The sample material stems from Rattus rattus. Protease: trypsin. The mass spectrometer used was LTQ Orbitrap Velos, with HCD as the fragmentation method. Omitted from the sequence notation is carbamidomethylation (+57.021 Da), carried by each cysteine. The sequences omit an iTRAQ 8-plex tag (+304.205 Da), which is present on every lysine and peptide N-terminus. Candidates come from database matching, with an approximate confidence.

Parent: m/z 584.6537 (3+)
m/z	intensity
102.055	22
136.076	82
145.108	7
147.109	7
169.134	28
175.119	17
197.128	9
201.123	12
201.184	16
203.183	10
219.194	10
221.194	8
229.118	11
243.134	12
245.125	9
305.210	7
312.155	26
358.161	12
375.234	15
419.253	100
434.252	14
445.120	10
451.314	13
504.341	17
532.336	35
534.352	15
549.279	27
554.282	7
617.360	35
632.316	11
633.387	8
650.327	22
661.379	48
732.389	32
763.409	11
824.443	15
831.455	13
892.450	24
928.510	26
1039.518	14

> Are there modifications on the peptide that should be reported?
No reportable modification.

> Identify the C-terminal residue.
R = arginine.

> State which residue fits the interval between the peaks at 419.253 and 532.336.
Taking the difference yields 113.083, in agreement with leucine or isoleucine (L/I), residue mass 113.084.

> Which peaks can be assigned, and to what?
175.119 is y1 +R | 375.234 is y3 +IS | 617.360 is y5 +LE | 732.389 is y6 +D | 831.455 is y7 +V | 928.510 is y8 +P | 419.253 is b1 +N | 532.336 is b2 +I | 661.379 is b3 +E | 824.443 is b4 +Y | 245.125 is y2-17 | 504.341 is a2 | 633.387 is a3 | 169.134 is internal-PV-28 | 197.128 is internal-PV | 201.123 is internal-IS | 229.118 is internal-DL | 243.134 is internal-IE | 312.155 is internal-PVD | 358.161 is internal-DLE | 554.282 is internal-PVDLE | 102.055 is imm(E) | 136.076 is imm(Y) | 305.210 is cleaved tag

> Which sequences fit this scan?
NIEYPVDLEISR 99%

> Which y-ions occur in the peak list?
y1, y3, y5, y6, y7 and y8.